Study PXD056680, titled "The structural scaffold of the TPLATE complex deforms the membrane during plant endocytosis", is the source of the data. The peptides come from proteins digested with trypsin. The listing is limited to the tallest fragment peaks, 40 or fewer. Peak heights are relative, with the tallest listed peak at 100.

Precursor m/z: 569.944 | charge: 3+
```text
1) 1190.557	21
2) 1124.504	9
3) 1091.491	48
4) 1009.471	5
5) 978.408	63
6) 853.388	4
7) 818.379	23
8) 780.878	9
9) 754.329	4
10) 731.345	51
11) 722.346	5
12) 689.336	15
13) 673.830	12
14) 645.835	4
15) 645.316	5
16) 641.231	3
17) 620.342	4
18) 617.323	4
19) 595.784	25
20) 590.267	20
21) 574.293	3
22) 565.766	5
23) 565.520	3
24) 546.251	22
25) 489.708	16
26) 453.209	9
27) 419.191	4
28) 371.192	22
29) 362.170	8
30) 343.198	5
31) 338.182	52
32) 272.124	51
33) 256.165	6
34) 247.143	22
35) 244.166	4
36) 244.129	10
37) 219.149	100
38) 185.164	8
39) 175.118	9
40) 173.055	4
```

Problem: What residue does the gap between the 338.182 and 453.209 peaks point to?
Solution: The difference is 115.027, which corresponds to aspartate (D), residue mass 115.027.

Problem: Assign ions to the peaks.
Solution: 173.06 (int. DG), 175.12 (y(1)), 219.15 (a(2)), 247.14 (b(2)), 256.17 (int. GVV), 272.12 (int. VDG), 338.18 (y(2)), 362.17 (b(3)), 371.19 (int. VDGV), 419.19 (b(4)), 453.21 (y(3)), 489.71 (y(7)++), 546.25 (y(8)++), 590.27 (y(4)), 595.78 (y(9)++), 617.32 (b(6)), 645.32 (y(10)++), 673.83 (y(11)++), 689.34 (y(5)), 731.35 (y(12)++), 780.88 (y(13)++), 818.38 (y(6)), 978.41 (y(7)), 1091.49 (y(8)), 1190.56 (y(9))

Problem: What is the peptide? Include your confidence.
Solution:
* FVDGVVIC(+57.02)EVHDYR [very high]

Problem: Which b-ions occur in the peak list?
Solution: b2, b3, b4 and b6.

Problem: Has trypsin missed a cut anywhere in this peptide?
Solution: None present.

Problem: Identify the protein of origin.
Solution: Protein PHYTOCHROME-DEPENDENT LATE-FLOWERING (PHL, F4IDB2), residues 128 to 141; it is shared, with other genes numbering 4.